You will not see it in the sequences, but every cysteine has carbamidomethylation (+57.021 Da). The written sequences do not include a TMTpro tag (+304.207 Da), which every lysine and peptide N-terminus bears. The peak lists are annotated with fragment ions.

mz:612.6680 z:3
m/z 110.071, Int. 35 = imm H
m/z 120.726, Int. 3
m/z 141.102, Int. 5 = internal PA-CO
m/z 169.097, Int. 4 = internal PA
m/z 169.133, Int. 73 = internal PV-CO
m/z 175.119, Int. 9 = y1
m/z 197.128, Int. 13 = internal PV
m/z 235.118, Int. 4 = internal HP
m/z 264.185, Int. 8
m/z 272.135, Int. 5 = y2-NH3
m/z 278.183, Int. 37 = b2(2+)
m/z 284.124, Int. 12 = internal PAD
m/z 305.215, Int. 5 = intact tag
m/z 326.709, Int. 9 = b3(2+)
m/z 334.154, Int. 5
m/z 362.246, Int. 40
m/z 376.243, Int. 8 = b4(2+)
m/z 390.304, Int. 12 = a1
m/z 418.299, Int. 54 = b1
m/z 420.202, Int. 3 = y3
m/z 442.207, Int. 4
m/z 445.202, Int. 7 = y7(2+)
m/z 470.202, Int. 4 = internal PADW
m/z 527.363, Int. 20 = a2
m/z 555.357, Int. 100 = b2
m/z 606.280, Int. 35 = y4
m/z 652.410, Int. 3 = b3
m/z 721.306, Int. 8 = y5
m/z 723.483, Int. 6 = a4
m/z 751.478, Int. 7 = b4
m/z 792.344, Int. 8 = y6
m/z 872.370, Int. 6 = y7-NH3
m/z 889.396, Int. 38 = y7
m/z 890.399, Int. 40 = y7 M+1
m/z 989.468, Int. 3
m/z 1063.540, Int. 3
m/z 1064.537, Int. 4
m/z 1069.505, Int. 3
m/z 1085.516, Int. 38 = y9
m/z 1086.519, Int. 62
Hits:
#1 LHPVPVPADWMNR, very strong, 99%
PTMs: only the fixed ones; Calculated monoisotopic mass: 1834.9837 Da; Matched intensity: 82%; Cleavages seen: 10 of 12; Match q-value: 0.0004; Protein: Neurogenic locus notch homolog protein 2 (NOTCH2, Q04721); Residues: 2244-2256

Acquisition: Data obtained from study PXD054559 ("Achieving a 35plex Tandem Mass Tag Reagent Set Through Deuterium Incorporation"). The origin of the sample is Homo sapiens. Sample details: material: cells. Protease: trypsin. MS/MS fragmentation: HCD.